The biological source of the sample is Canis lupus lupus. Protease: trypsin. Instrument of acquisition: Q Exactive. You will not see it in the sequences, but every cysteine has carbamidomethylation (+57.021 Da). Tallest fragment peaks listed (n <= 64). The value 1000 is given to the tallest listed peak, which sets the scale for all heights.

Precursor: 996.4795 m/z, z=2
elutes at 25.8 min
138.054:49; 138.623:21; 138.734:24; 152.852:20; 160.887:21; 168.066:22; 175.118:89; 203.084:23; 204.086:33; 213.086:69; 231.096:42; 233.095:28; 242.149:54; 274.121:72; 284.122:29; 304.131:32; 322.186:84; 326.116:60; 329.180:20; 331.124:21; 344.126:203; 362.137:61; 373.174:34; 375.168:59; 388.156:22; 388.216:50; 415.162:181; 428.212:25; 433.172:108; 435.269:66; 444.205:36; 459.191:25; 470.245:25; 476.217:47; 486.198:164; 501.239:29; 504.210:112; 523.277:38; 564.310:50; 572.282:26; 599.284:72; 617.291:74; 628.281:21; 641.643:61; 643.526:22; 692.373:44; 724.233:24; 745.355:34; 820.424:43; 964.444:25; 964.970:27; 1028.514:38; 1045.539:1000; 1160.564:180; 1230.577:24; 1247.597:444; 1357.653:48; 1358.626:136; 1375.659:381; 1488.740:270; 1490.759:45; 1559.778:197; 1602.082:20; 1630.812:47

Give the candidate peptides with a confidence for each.
ETMAALQSDPQQQELFR, probability 99%

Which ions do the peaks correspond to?
175.118 y1, 203.084 internal MA, 213.086 b2-18, 231.096 b2, 233.095 internal TM, 242.149 internal LQ, 274.121 internal MAA, 304.131 internal TMA, 322.186 y2, 329.180 internal LQS, 331.124 internal QSD, 344.126 b3-18, 362.137 b3, 375.168 internal TMAA, 415.162 b4-18, 433.172 b4, 435.269 y3, 444.205 internal LQSD, 476.217 a5, 486.198 b5-18, 504.210 b5, 523.277 y8(2+), 564.310 y4, 599.284 b6-18, 617.291 b6, 692.373 y5, 745.355 b7, 820.424 y6, 1028.514 y8-17, 1045.539 y8, 1160.564 y9, 1230.577 y10-17, 1247.597 y10, 1357.653 y11-18, 1358.626 y11-17, 1375.659 y11, 1488.740 y12, 1559.778 y13, 1630.812 y14

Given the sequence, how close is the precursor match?
By calculation the m/z is 996.4782, which means an error of +1.3 ppm.

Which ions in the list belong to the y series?
y1, y2, y3, y4, y5, y6, y8, y9, y10, y11, y12, y13 and y14.

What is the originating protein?
Very long-chain specific acyl-CoA dehydrogenase, mitochondrial (ACADVL, A0A8C0QBB6), residues 636 to 652.